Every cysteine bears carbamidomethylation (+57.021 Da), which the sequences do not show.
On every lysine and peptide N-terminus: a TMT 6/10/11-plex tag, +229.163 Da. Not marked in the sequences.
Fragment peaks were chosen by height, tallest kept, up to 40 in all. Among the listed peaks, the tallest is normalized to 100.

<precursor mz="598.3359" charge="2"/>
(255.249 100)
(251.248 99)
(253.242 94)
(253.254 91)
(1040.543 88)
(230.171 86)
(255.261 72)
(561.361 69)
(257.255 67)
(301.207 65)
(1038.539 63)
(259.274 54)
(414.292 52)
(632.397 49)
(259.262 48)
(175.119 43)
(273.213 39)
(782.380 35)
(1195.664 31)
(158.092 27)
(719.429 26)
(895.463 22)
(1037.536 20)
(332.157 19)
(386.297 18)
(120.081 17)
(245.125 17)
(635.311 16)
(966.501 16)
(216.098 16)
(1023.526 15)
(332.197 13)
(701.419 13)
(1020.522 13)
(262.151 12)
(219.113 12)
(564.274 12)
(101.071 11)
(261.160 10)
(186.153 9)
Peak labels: y1 +R 175.119, y2 +S 262.151, y5 +SQS 564.274, y6 +A 635.311, y7 +F 782.380, y8 +I 895.463, b1 +A 301.207, b2 +I 414.292, b3 +F 561.361, b4 +A 632.397, b5 +S 719.429, y1-NH3 158.092, y2-NH3 245.125, y3-NH3 332.157, b5-H2O 701.419, a1 273.213, a2 386.297, precursor 1195.664, internal IFA 332.197, imm Q 101.071, imm F 120.081, intact tag 230.171
Rank 1: AIFASQSSR [99%]
Error: +1.1 ppm; Intensity explained: 44%; Backbone bonds with an ion: 7 of 8; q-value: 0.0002; Protein's organism: Mytilus galloprovincialis

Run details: Sample organism: Mytilus galloprovincialis. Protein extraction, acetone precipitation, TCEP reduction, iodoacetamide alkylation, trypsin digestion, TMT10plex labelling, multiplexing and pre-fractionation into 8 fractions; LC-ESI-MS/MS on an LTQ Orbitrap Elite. Experimental condition: material: oocytes; multiplexed conditions: seawater control, DMSO 1.5 M, ethylene glycol 1.5 M, each cryoprotectant with flash freezing or monitored slow freezing; fraction: 7. The protein sample was treated with trypsin for digestion. The peptides were measured on LTQ Orbitrap Elite.